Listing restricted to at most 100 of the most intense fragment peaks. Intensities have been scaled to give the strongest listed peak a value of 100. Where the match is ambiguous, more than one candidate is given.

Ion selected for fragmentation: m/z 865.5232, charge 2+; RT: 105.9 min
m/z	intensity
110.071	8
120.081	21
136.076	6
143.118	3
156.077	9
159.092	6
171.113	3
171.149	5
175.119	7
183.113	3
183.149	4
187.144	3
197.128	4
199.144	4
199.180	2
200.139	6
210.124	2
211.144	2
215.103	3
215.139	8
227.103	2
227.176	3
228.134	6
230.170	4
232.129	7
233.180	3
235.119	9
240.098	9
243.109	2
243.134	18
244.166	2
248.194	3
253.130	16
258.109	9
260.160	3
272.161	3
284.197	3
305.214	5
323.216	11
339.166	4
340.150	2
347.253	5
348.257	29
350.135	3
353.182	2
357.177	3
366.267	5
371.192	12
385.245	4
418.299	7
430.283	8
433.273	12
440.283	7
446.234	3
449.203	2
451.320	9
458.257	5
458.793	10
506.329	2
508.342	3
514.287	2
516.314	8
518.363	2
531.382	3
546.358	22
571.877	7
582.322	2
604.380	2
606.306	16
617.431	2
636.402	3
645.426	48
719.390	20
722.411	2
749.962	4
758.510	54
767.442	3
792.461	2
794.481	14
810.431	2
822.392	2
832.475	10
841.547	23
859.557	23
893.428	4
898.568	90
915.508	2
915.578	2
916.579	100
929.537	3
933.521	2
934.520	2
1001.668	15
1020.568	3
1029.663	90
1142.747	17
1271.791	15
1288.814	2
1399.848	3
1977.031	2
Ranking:
#1 [TMTpro]-QIVLTGILEQVVN [near certain, 99%]
Mods: a TMTpro tag on the N-terminus
Elemental formula: C72[13C]7H137N17[15N]2O23
Calculated monoisotopic mass: 1729.0310 Da
Precursor mass error: +0.5 ppm
Matched intensity: 65%
Bonds covered: 11 of 12
Source protein: Vacuolar protein sorting-associated protein 35 (Vps35, A0A8I6AI89)
Protein positions: 240-252
Organism: Rattus norvegicus
Neutral mass: 1729.032 Da
Specificity: one end was not made by the enzyme
Annotation: y_2 +VN = 232.13, b_1 +[TMTpro]-Q = 433.27, b_2 +I = 546.36, b_3 +V = 645.43, b_4 +L = 758.51, b_5 +T = 859.56, b_6 +G = 916.58, b_7 +I = 1029.66, b_8 +L = 1142.75, b_9 +E = 1271.79, b_10 +Q = 1399.85, y_2-NH3 = 215.10, b_5-H2O = 841.55, b_6-H2O = 898.57, a_2 = 518.36, a_3 = 617.43, a_7 = 1001.67, int. GI-CO = 143.12, int. GI = 171.11, int. VV-CO = 171.15, int. LT-CO = 187.14, int. LT-H2O = 197.13, int. VV = 199.14, int. IL-CO = 199.18, int. QV-CO = 200.14, int. LT = 215.14, int. IL = 227.18, int. QV = 228.13, int. EQ-H2O = 240.10, int. LE = 243.13, int. EQ = 258.11, int. LTG = 272.16, int. GIL = 284.20, int. EQV-H2O = 339.17, int. LEQ-H2O = 353.18, int. EQV = 357.18, int. LEQ = 371.19, int. LTGI = 385.25, tag ion = 305.21

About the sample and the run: Organism of origin: Rattus norvegicus. Sample details: material: hippocampus; time: aged (70 weeks old at start); tmt mix: ethanol gavage and water gavage rats; fraction: 12. Protease for the digest: trypsin. Run on Q Exactive HF.